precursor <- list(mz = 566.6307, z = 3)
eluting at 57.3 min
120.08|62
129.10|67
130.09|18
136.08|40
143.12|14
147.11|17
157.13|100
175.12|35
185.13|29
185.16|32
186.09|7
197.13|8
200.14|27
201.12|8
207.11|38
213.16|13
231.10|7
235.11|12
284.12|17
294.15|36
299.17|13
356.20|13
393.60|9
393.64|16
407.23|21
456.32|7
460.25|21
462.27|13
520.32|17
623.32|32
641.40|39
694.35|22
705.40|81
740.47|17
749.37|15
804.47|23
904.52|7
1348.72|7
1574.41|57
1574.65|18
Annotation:
y1+ +K 147.11
y2+ +M[Oxidation] 294.15
y3+ +I 407.23
y4+ +L 520.32
y6+ +GQ 705.40
y7+ +V 804.47
b2+ +AI 185.13
y1-H2O+ 129.10
y1-NH3+ 130.09
y4-CH4SO+ 456.32
y6-CH4SO+ 641.40
y7-CH4SO+ 740.47
a2+ 157.13
internal GQL 299.17
imm. F 120.08
Candidate peptides:
* AISFTGSTEVGQLIM[Oxidation]K [0.90]
Chemical formula: C74H124N18O25S
Precursor mass error: -0.2 ppm
Matched intensity: 53%
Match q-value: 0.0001
Measured neutral mass: 1696.870 Da

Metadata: The analysed material came from Schistosoma mansoni. The proteins were cleaved with trypsin.